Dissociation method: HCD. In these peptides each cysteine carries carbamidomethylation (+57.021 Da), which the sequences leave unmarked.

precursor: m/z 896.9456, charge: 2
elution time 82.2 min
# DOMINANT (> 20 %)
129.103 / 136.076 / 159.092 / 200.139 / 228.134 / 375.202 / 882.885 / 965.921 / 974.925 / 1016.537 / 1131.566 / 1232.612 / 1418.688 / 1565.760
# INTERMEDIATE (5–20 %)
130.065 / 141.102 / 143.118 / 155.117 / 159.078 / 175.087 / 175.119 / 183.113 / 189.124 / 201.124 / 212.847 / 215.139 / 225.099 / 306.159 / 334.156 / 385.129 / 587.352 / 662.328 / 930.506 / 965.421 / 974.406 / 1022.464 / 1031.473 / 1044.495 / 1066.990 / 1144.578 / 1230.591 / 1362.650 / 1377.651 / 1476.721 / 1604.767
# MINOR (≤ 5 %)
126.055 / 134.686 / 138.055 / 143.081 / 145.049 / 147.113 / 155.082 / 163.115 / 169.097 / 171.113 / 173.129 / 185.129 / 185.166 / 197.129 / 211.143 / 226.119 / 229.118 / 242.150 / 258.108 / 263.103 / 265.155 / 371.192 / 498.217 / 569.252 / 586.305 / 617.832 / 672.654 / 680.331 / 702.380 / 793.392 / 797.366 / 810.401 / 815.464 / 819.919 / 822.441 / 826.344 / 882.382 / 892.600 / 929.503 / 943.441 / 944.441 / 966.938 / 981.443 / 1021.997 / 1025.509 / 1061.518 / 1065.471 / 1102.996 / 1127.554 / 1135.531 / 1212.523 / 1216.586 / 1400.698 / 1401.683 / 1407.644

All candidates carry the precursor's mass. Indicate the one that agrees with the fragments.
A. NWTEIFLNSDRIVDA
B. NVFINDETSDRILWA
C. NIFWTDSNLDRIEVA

NIFWTDSNLDRIEVA, choice C. Compare the matched b and y ions: 0 for A, 0 for B and 15 for C.

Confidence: 99%
Annotated peaks: {"a2": 200.139, "y11": 1232.612, "b2": 228.134, "y12": 1418.688, "b3": 375.202, "y13": 1565.760, "y10": 1131.566, "imm. W": 159.092, "y9": 1016.537, "FW internal": 334.156, "b5": 662.328, "b13": 1604.767, "FW-CO internal": 306.159, "LD-CO internal": 201.124, "y2": 189.124, "y5": 587.352, "y8 13C": 930.506, "b11": 1362.650, "y12-H2O": 1400.698, "y8": 929.503, "y2-H2O": 171.113, "LD internal": 229.118, "y6": 702.380, "y7": 815.464}